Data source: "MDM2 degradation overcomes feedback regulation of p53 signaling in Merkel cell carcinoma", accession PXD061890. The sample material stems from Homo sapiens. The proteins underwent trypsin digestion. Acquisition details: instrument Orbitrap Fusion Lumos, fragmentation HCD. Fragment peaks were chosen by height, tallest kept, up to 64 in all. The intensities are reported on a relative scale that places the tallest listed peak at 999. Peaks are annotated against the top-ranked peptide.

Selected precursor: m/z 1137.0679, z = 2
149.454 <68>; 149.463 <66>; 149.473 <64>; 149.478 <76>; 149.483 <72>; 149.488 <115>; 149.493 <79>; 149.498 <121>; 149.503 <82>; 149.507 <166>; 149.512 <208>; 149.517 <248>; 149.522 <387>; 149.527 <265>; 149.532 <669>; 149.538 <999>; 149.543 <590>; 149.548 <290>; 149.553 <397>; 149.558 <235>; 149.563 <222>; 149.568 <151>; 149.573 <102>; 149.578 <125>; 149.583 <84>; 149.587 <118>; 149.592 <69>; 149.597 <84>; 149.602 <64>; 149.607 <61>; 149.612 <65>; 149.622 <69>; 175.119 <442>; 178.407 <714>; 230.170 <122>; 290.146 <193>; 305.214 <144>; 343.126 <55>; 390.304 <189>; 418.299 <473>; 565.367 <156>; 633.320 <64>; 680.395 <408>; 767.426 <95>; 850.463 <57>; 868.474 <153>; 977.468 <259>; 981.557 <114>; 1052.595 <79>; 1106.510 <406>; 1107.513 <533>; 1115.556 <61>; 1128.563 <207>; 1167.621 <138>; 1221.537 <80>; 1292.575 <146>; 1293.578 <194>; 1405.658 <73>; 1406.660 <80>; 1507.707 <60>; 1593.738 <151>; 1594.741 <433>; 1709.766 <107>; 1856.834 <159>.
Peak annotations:
mz,ion
1107.513,y9+ 13C
418.299,b1+
175.119,y1+
680.395,b3+
1106.510,y9+
977.468,y8+
1128.563,precursor-NH3++
1293.578,y11+ 13C
290.146,y2+
390.304,a1+
565.367,b2+
868.474,b5+
1593.738,y14+
1292.575,y11+
305.214,cleaved tag
1167.621,b8+
981.557,b6+
767.426,b4+
1221.537,y10+
1406.660,y12+ 13C
1052.595,b7+
1405.658,y12+
633.320,y5+
850.463,b5-H2O+
Rank 1: [TMTpro]-LFDSTIADEGTWTLEDR (prob. 99%)
Elemental formula: C94[13C]7H154N22[15N]2O35
Monoisotopic mass: 2272.1184 Da
Mass error: +1.3 ppm
Explained intensity: 37%
Bonds covered: 12 of 16
Source protein: NudC domain-containing protein 2 (NUDCD2, Q8WVJ2)
Location: 66-82
Precursor neutral mass: 2272.121 Da